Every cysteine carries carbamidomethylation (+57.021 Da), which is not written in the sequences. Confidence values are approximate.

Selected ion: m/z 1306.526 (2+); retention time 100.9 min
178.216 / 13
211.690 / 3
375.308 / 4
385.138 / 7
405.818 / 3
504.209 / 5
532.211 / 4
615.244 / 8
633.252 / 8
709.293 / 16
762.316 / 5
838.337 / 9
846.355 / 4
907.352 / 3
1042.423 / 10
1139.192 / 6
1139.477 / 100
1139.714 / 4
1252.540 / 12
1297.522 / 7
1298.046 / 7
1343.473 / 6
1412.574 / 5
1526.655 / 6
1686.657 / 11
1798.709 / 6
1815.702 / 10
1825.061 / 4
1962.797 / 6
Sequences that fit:
1) QTGDFTFECNCLPGFEGSTCER, 90%
Modified residues: only the fixed ones; Molecular formula: C108H158N30O40S3; Calculated monoisotopic mass: 2611.0414 Da; Share of listed intensity explained: 77%; Backbone bonds with an ion: 10 of 21; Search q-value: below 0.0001; From protein: Neurogenic locus notch homolog protein 2 (NOTCH2, Q04721); Position in protein: 238-259; Stretches of unproven order: Q1-T6, G14-F15, G17-R22
Matched peaks: 385.138 -> b4-17 | 532.211 -> b5-17 | 633.252 -> b6-17 | 709.293 -> y6 | 838.337 -> y7 | 1042.423 -> y9 | 1139.477 -> y10 | 1252.540 -> y11 | 1297.522 -> prec-18(2+) | 1343.473 -> b11-17 | 1412.574 -> y12 | 1526.655 -> y13 | 1686.657 -> y14 | 1798.709 -> y15-17 | 1815.702 -> y15 | 1962.797 -> y16

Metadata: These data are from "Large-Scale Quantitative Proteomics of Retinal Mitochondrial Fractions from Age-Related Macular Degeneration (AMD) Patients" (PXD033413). Origin (species): Homo sapiens. Recorded for this sample: material: retinal pigment epithelium, organelle-enriched fraction; clinical group: early AMD (Minnesota Grading System stage 2). Proteins were proteolysed with trypsin. Instrument used: Orbitrap Fusion Lumos.